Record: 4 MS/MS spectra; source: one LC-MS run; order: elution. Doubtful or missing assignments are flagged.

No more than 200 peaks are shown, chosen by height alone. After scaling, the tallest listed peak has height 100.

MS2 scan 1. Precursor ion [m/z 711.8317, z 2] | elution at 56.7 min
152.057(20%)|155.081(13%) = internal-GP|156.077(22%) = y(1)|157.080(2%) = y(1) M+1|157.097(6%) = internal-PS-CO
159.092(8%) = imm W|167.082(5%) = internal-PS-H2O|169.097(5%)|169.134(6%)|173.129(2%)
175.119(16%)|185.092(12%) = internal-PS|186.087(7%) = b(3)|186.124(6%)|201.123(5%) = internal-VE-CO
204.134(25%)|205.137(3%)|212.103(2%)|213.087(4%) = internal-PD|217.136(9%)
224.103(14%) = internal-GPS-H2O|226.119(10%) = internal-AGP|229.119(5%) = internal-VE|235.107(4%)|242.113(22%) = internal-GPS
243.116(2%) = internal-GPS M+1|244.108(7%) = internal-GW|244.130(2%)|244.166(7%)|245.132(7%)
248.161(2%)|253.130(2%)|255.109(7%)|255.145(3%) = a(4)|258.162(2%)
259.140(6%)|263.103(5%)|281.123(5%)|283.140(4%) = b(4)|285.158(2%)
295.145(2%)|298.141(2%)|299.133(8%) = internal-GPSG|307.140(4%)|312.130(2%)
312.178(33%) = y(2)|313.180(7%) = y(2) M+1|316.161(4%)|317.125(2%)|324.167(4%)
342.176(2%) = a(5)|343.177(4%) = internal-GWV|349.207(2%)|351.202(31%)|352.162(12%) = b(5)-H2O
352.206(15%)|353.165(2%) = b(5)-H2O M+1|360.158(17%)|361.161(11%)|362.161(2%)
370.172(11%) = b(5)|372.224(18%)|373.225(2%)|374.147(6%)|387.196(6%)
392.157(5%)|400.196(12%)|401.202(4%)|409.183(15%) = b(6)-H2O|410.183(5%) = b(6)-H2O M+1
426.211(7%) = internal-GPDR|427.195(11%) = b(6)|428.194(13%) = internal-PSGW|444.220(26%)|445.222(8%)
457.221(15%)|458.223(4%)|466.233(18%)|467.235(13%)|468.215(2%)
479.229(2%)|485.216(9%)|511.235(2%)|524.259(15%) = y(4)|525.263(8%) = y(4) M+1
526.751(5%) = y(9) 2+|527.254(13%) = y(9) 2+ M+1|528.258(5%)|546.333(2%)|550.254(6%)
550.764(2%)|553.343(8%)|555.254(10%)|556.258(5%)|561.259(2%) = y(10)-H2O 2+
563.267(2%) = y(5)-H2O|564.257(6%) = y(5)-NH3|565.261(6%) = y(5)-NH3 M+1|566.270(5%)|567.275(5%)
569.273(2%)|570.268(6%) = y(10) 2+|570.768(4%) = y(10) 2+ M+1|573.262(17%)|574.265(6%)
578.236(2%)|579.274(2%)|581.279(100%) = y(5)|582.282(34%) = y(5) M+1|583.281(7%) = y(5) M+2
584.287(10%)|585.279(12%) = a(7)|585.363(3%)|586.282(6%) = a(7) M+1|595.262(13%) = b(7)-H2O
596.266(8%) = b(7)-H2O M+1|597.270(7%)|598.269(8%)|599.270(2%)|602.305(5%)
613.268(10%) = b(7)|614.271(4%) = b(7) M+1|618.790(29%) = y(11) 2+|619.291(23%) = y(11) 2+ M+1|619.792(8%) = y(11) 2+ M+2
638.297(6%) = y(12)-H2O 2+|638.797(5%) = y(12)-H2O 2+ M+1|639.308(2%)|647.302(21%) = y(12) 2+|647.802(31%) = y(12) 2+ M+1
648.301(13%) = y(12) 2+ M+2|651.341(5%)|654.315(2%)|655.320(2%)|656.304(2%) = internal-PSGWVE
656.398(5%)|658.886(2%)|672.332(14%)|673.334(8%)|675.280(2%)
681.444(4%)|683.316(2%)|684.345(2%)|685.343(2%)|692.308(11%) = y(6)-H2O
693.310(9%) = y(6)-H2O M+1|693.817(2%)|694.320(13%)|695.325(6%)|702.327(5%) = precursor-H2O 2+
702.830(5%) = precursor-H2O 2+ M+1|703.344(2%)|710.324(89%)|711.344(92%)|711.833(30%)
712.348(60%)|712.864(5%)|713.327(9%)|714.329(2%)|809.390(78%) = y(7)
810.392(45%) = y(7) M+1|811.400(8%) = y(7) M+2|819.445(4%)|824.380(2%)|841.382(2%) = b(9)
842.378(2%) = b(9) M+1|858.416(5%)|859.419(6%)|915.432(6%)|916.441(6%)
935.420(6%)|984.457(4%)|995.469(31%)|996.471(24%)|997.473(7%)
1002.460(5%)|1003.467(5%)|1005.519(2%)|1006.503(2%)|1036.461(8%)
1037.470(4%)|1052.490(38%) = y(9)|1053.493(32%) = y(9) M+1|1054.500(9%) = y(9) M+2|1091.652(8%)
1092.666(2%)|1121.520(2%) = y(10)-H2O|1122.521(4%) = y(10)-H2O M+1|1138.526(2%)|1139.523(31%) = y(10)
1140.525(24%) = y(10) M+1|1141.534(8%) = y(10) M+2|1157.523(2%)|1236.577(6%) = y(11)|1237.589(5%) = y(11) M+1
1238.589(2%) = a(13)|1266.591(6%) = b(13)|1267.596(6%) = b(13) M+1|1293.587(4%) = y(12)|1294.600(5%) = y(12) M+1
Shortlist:
- GAGPSGWVEGPDRH as its M+1 isotope | 99%

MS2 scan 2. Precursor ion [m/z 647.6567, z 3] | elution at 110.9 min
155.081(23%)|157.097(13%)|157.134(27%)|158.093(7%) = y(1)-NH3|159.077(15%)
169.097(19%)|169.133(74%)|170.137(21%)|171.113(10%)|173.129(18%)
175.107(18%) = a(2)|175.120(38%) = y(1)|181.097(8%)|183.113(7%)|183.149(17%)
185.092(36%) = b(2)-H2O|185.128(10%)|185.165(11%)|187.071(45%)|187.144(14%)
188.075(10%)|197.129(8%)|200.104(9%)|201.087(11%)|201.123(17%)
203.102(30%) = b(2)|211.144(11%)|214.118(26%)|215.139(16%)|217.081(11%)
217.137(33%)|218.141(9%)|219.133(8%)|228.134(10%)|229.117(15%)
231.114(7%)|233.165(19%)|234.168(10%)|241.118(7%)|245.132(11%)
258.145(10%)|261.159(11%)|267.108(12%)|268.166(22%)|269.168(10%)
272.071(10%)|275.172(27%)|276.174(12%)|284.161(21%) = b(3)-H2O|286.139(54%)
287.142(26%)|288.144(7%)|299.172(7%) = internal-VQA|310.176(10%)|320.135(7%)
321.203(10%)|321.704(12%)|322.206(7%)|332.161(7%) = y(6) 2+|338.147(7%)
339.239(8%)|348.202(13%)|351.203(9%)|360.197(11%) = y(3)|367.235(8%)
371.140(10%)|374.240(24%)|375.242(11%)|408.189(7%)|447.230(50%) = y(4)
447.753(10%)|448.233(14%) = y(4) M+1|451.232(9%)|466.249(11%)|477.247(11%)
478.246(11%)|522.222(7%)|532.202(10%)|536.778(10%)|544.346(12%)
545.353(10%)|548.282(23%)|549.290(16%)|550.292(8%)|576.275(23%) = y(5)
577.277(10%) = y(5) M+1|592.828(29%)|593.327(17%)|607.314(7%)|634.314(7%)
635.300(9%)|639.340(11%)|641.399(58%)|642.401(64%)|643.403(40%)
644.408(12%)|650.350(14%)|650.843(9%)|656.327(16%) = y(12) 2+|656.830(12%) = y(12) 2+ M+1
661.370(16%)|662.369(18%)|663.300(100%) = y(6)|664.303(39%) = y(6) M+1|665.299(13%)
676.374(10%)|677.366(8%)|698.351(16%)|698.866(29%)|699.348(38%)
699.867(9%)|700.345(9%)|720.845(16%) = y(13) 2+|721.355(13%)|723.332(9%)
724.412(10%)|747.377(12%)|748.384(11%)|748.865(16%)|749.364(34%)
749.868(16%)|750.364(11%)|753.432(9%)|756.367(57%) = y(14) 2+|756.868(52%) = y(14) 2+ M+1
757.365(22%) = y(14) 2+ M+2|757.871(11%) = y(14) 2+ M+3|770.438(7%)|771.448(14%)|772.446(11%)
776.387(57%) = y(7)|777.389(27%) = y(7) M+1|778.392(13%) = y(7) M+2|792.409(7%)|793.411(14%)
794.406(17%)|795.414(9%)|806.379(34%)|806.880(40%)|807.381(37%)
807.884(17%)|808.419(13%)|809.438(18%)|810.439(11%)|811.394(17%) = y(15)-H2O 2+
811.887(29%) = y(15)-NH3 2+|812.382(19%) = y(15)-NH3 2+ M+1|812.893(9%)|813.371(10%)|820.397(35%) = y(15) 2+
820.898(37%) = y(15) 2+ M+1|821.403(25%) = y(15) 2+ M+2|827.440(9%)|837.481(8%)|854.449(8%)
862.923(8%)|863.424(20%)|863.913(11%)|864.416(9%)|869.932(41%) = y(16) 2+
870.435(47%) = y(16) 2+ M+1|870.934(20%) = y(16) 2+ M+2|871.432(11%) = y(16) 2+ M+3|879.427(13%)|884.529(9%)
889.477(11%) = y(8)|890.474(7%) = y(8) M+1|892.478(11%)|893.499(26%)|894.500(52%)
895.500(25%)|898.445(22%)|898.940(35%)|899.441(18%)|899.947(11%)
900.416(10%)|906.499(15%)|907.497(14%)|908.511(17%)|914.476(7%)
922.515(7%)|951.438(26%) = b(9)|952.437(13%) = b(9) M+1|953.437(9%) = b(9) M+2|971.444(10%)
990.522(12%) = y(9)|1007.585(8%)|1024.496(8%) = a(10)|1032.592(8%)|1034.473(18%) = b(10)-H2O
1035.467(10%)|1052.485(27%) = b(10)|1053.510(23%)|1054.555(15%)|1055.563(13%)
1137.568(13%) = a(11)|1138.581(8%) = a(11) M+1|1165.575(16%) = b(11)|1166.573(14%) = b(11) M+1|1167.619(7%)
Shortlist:
- TTVQAEALDTLLSESGQR, carrying a sodium ion in place of a proton (+21.982 Da) at an undetermined site | 90%

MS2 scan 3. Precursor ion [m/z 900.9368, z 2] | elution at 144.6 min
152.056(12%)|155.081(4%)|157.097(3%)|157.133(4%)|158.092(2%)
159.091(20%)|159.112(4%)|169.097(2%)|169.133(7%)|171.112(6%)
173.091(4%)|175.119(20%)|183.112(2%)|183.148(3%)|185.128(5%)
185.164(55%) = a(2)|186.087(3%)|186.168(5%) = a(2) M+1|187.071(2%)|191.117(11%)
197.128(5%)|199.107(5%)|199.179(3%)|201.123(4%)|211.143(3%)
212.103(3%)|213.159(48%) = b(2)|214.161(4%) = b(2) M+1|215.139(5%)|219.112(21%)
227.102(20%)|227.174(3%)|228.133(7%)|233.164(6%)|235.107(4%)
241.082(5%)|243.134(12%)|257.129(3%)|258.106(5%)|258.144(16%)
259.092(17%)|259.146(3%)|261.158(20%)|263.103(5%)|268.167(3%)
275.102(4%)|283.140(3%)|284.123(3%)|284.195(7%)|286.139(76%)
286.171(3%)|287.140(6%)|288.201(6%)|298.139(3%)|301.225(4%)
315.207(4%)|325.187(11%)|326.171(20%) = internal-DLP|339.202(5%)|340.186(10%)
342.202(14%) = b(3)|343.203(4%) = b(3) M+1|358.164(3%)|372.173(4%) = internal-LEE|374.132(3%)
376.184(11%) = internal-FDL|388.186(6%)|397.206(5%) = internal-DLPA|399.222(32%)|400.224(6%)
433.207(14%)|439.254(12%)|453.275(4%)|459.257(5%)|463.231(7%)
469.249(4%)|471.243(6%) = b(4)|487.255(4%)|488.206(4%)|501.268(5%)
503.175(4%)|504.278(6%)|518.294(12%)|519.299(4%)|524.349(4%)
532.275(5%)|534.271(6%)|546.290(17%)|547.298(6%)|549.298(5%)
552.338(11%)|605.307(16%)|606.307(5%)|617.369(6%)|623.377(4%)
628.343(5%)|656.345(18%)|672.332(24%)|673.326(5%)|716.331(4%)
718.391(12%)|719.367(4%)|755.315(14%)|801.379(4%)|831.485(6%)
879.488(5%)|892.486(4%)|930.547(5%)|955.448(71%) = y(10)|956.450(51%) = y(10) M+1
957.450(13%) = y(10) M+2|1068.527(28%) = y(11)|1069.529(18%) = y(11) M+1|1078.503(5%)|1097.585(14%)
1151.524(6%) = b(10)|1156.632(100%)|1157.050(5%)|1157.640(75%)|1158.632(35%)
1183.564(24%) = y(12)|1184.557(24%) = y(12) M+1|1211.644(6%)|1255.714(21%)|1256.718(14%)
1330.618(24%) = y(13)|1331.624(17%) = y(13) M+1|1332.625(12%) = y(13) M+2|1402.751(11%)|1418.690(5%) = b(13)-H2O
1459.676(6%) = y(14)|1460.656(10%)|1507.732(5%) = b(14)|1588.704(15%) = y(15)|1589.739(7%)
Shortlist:
- VLEEFDLPADLATAFAG + a sodium ion in place of a proton (+21.982 Da) (site open) | 90%

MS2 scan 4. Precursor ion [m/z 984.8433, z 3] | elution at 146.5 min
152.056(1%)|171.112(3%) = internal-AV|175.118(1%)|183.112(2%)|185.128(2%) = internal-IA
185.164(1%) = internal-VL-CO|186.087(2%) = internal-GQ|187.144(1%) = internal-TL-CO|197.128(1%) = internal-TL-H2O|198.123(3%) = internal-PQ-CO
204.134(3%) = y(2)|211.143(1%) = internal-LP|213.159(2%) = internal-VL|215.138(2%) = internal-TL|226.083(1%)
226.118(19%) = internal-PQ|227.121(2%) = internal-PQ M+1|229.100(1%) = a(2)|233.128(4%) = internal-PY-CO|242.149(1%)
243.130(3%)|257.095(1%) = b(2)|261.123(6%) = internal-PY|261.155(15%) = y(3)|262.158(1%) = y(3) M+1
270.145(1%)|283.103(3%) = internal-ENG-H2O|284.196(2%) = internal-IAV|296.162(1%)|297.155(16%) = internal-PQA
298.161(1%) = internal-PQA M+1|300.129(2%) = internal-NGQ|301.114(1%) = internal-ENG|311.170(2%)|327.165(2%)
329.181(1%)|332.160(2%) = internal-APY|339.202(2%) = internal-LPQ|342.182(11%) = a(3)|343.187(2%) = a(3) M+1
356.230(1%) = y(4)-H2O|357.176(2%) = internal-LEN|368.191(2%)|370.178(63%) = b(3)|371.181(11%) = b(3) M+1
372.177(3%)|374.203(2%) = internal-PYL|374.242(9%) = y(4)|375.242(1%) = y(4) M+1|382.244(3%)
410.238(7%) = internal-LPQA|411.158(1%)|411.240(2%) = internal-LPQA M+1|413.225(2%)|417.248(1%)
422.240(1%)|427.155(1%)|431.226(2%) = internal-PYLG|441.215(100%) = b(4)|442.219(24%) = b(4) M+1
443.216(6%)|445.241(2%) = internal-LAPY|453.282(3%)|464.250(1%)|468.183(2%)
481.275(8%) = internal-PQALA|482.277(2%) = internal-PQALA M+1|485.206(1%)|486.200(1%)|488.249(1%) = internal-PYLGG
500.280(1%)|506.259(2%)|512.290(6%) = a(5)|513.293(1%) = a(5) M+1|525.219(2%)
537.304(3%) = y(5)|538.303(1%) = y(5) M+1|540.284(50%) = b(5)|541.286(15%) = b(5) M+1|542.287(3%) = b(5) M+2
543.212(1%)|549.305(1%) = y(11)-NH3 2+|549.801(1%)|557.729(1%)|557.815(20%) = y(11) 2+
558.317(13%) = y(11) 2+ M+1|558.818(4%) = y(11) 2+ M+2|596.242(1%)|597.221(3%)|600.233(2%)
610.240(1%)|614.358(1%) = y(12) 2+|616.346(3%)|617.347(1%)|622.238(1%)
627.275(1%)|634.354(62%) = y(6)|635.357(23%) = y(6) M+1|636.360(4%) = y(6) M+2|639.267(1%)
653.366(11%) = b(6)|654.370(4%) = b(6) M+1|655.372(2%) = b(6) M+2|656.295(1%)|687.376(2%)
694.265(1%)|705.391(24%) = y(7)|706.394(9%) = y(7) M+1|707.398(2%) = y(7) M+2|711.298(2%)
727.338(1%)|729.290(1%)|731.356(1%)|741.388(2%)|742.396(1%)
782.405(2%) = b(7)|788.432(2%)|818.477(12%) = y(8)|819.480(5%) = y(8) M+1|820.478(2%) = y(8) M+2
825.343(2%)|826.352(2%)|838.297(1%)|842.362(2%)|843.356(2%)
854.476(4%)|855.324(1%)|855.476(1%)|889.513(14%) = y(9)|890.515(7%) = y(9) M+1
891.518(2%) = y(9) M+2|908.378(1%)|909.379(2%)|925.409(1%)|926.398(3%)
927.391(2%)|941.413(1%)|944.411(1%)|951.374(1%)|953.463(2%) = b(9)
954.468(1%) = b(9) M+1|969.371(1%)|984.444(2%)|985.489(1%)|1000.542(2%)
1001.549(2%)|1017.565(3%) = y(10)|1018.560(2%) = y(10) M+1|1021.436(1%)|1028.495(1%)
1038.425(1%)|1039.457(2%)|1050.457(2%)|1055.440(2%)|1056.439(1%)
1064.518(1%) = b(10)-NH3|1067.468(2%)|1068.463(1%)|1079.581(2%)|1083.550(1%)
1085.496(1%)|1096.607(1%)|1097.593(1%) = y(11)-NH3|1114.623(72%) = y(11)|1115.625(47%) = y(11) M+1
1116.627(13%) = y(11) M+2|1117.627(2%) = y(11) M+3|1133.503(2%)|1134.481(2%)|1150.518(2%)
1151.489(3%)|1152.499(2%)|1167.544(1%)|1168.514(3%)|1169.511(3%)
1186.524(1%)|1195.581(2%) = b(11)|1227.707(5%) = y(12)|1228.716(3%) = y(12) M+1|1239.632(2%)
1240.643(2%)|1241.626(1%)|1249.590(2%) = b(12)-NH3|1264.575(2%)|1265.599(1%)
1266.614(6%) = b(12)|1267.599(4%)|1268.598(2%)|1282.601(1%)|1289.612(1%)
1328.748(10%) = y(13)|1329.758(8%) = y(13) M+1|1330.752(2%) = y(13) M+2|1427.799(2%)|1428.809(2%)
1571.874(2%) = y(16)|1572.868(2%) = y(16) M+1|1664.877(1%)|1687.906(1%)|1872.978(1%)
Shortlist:
- C[+39.9949]LIAVLENGQNADGSVTLPQALAPYLGGK | 70%

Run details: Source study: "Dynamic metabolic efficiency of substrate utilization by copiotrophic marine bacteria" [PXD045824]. Species in the dataset: Alteromonas macleodii and Ruegeria pomeroyi DSS-3. Experimental condition: strain: DSS-3; material: cells; medium: glucose + acetate. Protease for the digest: trypsin. Note that the instrument was Orbitrap Fusion.